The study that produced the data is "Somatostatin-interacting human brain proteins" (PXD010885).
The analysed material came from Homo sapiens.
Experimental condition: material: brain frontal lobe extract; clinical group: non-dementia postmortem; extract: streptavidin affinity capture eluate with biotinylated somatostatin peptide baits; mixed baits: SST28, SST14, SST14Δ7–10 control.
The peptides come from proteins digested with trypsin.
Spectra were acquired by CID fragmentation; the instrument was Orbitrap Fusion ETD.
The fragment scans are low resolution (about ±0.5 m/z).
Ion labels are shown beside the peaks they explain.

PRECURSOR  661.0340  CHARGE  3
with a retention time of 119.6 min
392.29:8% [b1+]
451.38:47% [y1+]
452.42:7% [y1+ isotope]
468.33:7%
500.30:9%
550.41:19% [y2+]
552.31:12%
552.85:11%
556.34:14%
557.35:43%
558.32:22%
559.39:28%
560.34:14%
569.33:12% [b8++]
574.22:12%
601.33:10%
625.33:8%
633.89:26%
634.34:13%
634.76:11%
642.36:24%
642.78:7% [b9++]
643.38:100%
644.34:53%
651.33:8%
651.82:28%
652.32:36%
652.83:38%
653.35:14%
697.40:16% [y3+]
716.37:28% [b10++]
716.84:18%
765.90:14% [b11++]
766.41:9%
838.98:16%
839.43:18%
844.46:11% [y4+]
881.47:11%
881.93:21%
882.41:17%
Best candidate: (itraq8)-SPALTDFTFM(ox)VK(itraq8), 0.90
Modified residues: an iTRAQ 8-plex tag on the N-terminus, oxidation on M10 and an iTRAQ 8-plex tag on K12; Formula: C77[13C]14H145N19[15N]2O25S; Theoretical neutral mass: 1980.0852 Da; Mass error: -2.5 ppm; Protein's organism: Homo sapiens; Precursor neutral mass: 1980.080 Da